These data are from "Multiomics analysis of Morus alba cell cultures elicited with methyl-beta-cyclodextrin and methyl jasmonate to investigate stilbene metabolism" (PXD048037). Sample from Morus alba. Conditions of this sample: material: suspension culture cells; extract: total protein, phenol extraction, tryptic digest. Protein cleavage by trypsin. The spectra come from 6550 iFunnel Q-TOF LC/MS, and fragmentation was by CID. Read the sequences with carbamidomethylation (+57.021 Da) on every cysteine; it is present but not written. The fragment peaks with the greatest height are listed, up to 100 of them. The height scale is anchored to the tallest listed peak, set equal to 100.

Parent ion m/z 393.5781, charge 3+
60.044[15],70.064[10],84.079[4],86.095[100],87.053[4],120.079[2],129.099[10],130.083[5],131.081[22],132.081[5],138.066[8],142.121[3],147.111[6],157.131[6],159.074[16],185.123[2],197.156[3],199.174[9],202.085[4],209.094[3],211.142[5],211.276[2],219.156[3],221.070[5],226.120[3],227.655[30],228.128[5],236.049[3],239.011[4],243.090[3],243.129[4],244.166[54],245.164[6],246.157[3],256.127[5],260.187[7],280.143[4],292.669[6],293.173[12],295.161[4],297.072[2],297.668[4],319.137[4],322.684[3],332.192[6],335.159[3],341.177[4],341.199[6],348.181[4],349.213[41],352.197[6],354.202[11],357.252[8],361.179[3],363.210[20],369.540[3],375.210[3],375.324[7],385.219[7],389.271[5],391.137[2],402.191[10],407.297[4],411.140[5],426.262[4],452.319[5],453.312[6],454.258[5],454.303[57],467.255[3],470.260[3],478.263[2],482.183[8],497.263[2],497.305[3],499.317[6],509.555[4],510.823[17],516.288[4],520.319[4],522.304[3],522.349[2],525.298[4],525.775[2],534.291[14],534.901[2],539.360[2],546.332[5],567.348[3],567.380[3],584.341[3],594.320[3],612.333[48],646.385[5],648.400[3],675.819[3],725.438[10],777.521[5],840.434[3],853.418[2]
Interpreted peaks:
a1	60.044
imm. P	70.064
imm. L/I	86.095
a2	131.081
y1	147.111
b2	159.074
int PL	211.142
y4^2+	227.655
y2	244.166
b6-H2O^2+	297.668
b7-H2O^2+	354.202
y3	357.252
b7^2+	363.210
y7^2+	389.271
b4	402.191
int KPLL	452.319
y8^2+	453.312
y4	454.303
y9^2+	510.823
y5	567.380
a6	584.341
b6-H2O	594.320
b6	612.333
y7	777.521
Best match: SADKPLLPLPK, firm, 99%
Modifications: none | Calculated monoisotopic mass: 1177.7071 Da | Matched intensity: 56% | Protein: beta-glucosidase (L484_009351, W9RE06) | Observed mass: 1177.712 Da | Stretches of unproven order: S1-A2, P5-L6